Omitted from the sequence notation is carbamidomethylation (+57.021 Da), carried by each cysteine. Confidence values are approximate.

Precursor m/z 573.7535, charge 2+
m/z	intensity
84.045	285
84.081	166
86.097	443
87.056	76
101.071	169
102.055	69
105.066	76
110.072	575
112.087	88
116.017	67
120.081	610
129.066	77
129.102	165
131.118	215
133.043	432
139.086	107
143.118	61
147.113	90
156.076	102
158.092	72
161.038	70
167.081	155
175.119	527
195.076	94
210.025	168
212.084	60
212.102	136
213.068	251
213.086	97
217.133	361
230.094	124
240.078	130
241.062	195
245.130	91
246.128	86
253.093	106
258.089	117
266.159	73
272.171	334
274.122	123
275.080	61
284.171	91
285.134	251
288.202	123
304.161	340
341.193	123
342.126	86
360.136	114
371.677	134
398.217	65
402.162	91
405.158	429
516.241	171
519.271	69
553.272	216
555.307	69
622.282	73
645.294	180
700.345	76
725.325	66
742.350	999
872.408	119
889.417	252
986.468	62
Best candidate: CPFPSRPDNG [0.99]
Elemental formula: C48H71N15O16S; Calculated monoisotopic mass: 1145.4924 Da; Matched intensity: 36%; Bond coverage: 5 of 9; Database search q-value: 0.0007; Organism: Homo sapiens; Neutral mass: 1145.492 Da
Peaks accounted for:
84.045	285	?
84.081	166	?
86.097	443	?
87.056	76	imm(N)
101.071	169	?
102.055	69	?
105.066	76	?
110.072	575	?
112.087	88	imm(R-NH3)
116.017	67	?
120.081	610	imm(F)
129.066	77	?
129.102	165	?
131.118	215	?
133.043	432	a1
139.086	107	?
143.118	61	?
147.113	90	?
156.076	102	?
158.092	72	?
161.038	70	?
167.081	155	?
175.119	527	?
195.076	94	?
210.025	168	?
212.084	60	?
212.102	136	?
213.068	251	?
213.086	97	?
217.133	361	?
230.094	124	a2
240.078	130	b2-H2O
241.062	195	?
245.130	91	?
246.128	86	?
253.093	106	?
258.089	117	b2
266.159	73	?
272.171	334	?
274.122	123	?
275.080	61	?
284.171	91	?
285.134	251	?
288.202	123	?
304.161	340	?
341.193	123	internal-PSR
342.126	86	?
360.136	114	?
371.677	134	y7^2
398.217	65	?
402.162	91	y4
405.158	429	b3
516.241	171	?
519.271	69	?
553.272	216	internal-PSRPD
555.307	69	?
622.282	73	?
645.294	180	y6
700.345	76	?
725.325	66	y7-NH3
742.350	999	y7
872.408	119	?
889.417	252	y8
986.468	62	y9

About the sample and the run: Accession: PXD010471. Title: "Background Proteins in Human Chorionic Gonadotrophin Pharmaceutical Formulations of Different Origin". The specimen is from Homo sapiens. Proteolysis: trypsin. Acquired on Q Exactive with HCD.